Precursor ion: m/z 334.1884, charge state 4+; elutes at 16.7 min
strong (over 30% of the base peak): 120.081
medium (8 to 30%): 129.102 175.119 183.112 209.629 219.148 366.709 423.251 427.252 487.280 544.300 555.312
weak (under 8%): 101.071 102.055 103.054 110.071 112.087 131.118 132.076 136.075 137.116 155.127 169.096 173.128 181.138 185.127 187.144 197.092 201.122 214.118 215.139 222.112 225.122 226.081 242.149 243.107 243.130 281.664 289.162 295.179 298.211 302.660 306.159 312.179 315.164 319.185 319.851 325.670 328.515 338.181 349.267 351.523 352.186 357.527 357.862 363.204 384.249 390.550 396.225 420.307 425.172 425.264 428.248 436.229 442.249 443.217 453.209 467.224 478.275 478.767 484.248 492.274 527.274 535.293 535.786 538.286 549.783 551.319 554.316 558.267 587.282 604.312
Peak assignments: y1 = 175.12 | y3++ = 209.63 | y5 = 604.31 | y5++ = 302.66 | y6++ = 366.71 | y7++ = 423.25 | y8++ = 487.28 | y9++ = 544.30 | y9+++ = 363.20 | y10+++ = 396.23 | y8-H2O++ = 478.28 | y8-NH3++ = 478.77 | y9-H2O++ = 535.29 | y9-NH3++ = 535.79 | a2 = 219.15 | VN internal = 214.12 | QL internal = 242.15 | NQ internal = 243.11 | KGE internal = 315.16 | LKGE internal = 428.25 | immonium Q = 101.07 | immonium E = 102.06 | immonium R-NH3 = 112.09 | immonium F = 120.08
Match: FVNQLKGESRR (very high)
PTMs: none | Formula: C57H96N20O17 | Precursor mass error: -1.3 ppm | Intensity explained: 55% | Bonds covered: 8 of 10 | Source protein: MICOS complex subunit MIC60 (IMMT, Q16891) | Position in protein: 709-719 | Measured neutral mass: 1332.724 Da | Order taken from the database: G7-E8, S9-R10

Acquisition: The biological material was derived from Homo sapiens. Sample details: extract: whole proteome; method: triplex SILAC (light/medium/heavy), basic reversed-phase fractionation, Q Exactive; silac mix: light lenalidomide 1 uM, medium lenalidomide 10 uM, heavy DMSO; fraction: 09. Digest: trypsin. Fragment ions were generated by HCD.